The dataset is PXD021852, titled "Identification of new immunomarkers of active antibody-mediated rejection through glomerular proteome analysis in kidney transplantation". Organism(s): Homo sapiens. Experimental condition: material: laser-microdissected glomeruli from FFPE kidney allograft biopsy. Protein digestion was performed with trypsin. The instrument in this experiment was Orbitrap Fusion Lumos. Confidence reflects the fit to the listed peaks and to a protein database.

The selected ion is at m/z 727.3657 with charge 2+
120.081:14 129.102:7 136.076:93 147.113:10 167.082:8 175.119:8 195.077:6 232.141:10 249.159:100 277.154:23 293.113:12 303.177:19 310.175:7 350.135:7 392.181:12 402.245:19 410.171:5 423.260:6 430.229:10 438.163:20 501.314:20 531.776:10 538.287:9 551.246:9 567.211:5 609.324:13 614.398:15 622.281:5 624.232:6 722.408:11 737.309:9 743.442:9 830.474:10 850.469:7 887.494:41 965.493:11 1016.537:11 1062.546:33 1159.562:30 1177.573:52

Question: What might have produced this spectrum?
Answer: YIS(+27.99)PDQLADLYK [high]

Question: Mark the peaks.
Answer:
- 249.16: a2
- 136.08: Y immonium
- 1177.57: y10
- 1062.55: y9
- 1159.56: y10-H2O
- 277.15: b2
- 609.32: y5
- 392.18: b3
- 965.49: y8
- 722.41: y6
- 147.11: y1
- 531.78: y9(2+)
- 538.29: y4
- 129.10: y1-H2O
- 850.47: y7
- 310.18: y2
- 423.26: y3

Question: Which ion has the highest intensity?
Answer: m/z 249.159 is identified as a2, representing the first 2 residues (YI), charge 1+, minus CO.

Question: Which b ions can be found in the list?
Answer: b2 and b3.

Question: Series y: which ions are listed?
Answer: y1, y2, y3, y4, y5, y6, y7, y8, y9 and y10.